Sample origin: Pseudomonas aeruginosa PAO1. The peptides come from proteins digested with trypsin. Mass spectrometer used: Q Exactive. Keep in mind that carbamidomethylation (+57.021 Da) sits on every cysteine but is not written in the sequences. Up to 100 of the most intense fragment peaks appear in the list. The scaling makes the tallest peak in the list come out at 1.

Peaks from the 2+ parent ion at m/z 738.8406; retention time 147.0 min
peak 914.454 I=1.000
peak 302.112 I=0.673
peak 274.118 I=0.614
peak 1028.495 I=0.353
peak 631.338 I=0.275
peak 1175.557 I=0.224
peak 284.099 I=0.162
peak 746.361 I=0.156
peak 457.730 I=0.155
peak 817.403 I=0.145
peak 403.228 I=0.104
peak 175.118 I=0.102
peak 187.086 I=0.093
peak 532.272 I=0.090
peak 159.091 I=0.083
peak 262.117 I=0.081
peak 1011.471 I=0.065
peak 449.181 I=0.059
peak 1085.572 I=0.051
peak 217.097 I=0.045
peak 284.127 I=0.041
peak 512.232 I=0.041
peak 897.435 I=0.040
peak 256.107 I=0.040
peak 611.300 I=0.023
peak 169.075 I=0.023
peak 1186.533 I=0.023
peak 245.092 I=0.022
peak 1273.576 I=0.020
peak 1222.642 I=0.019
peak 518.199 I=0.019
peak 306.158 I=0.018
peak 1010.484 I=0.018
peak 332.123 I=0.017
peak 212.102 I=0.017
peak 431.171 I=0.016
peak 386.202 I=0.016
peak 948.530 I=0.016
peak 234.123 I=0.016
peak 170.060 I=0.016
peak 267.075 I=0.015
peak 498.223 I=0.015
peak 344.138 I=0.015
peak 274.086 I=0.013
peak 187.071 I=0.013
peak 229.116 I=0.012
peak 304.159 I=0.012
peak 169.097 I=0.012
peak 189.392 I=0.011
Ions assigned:
| m/z | ion |
|---|---|
| 159.091 | immonium W |
| 169.097 | internal PA |
| 175.118 | y1 |
| 187.071 | internal AD |
| 212.102 | internal NP |
| 229.116 | internal VE |
| 234.123 | internal FN-CO |
| 262.117 | internal FN |
| 274.118 | a2 |
| 284.099 | b2-H2O |
| 302.112 | b2 |
| 304.159 | y2 |
| 386.202 | y3-NH3 |
| 403.228 | y3 |
| 431.171 | b3-H2O |
| 449.181 | b3 |
| 457.730 | y8^2 |
| 512.232 | internal PADVE |
| 532.272 | y4 |
| 611.300 | internal PADVEV |
| 631.338 | y5 |
| 746.361 | y6 |
| 817.403 | y7 |
| 897.435 | y8-NH3 |
| 914.454 | y8 |
| 1010.484 | y9-H2O |
| 1011.471 | y9-NH3 |
| 1028.495 | y9 |
| 1175.557 | y10 |
Possible peptides:
1. DWFNPADVEVER (confidence 99%)
Modifications: none; Calculated mass: 1475.6681 Da; Mass error: -1.0 ppm; Explained intensity: 90%; Cleavages seen: 10 of 11; Protein: Leucine--tRNA ligase (leuS, Q9HX33); Protein positions: 596-607; Organism: Pseudomonas aeruginosa